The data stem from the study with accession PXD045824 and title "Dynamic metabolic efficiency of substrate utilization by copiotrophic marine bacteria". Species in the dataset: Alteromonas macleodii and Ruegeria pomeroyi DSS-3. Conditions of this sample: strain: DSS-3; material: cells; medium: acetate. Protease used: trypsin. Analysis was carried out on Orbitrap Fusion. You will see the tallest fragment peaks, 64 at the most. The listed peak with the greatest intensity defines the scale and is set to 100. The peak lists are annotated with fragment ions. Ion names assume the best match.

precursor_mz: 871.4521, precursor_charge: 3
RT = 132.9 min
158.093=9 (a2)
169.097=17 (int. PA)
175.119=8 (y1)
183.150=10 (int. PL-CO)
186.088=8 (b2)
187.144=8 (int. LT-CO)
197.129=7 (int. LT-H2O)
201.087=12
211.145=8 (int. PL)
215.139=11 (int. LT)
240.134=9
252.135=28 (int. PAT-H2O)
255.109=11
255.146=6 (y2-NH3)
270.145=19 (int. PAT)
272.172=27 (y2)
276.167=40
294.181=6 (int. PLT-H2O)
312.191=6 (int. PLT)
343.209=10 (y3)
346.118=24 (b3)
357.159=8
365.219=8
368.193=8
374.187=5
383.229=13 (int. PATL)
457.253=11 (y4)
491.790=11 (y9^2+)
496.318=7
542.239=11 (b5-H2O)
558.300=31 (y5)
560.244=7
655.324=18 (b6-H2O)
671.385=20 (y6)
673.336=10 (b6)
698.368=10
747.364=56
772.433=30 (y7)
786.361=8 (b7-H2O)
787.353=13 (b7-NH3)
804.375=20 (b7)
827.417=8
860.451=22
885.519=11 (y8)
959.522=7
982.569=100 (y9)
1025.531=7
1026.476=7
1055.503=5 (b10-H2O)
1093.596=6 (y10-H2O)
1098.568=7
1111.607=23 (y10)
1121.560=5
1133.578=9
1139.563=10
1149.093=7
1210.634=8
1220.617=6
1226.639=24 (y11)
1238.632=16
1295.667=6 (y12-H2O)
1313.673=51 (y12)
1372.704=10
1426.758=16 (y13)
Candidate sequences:
1) NAC[Carbamidomethyl]LTLMPATLLSDEPLTLTNAPR, 99%
Elemental formula: C112H190N30O37S2 | Calculated monoisotopic mass: 2611.3350 Da | Precursor error: -0.2 ppm | Share of listed intensity explained: 68% | Bonds covered: 17 of 23 | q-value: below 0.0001 | Protein: UDP-N-acetylglucosamine 1-carboxyvinyltransferase (murA, Q5LL90) | Position in protein: 23-46 | Species: Ruegeria pomeroyi | Stretches of unproven order: N1-A2, L4-L6, P8-L11